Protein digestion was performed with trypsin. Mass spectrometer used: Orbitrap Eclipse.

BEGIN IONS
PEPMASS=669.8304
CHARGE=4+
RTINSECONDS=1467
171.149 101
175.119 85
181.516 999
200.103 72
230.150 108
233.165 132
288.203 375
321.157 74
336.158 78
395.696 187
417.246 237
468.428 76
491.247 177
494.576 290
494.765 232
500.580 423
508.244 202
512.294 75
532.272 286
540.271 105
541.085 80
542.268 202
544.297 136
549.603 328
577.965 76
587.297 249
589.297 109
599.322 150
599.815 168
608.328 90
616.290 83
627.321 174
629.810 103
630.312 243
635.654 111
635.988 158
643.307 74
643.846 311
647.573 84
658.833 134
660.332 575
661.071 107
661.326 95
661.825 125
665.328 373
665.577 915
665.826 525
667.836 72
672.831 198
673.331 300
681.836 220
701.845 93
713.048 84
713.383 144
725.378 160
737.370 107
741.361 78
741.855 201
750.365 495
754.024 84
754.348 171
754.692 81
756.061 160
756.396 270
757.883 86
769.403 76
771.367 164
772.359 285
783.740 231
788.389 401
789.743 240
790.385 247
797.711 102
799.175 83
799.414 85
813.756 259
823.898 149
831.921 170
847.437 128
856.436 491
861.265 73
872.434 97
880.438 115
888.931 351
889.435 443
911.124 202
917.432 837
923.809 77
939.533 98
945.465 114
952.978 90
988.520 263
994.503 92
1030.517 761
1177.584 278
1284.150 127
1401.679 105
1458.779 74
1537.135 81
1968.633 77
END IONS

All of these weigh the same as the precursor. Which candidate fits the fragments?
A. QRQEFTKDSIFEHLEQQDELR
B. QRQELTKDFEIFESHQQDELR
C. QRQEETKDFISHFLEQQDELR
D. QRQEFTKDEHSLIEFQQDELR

Candidate C.

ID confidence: firm
Fragment annotation: {"y(1)": 175.119, "TK internal": 230.150, "y(2)": 288.203, "b(5)++": 336.158, "y(3)": 417.246, "b(12)+++": 500.580, "b(8)++": 508.244, "y(4)": 532.272, "b(4)": 542.268, "b(13)+++": 549.603, "b(14)+++": 587.297, "y(9)++": 589.297, "b(10)-NH3++": 629.810, "b(15)+++": 630.312, "y(15)+++": 635.654, "y(15)+++ M+1": 635.988, "y(5)-NH3": 643.307, "y(5)": 660.332, "p-H2O++++": 665.328, "p-NH3++++": 665.577, "p-NH3++++ M+1": 665.826, "b(11)-H2O++": 672.831, "b(11)-H2O++ M+1": 673.331, "b(11)++": 681.836, "b(12)-H2O++": 741.361, "b(12)-NH3++": 741.855, "b(12)++": 750.365, "b(18)+++": 754.024, "b(6)-H2O": 754.348, "y(12)++": 757.883, "y(6)-NH3": 771.367, "b(6)": 772.359, "y(6)": 788.389, "b(13)++": 823.898, "b(14)++": 880.438, "y(14)++": 888.931, "y(14)++ M+1": 889.435, "y(7)": 917.432, "y(15)++": 952.978, "y(16)-H2O++": 994.503, "y(8)": 1030.517, "y(9)": 1177.584, "y(11)": 1401.679}
Looks chimeric with: KVINVDPTAKPGDNSTRTELETAEYAQVVVYDHVTR (6+), giving y(4) 512.294, y(5) 627.321, y(6) 790.385, y(8) 988.520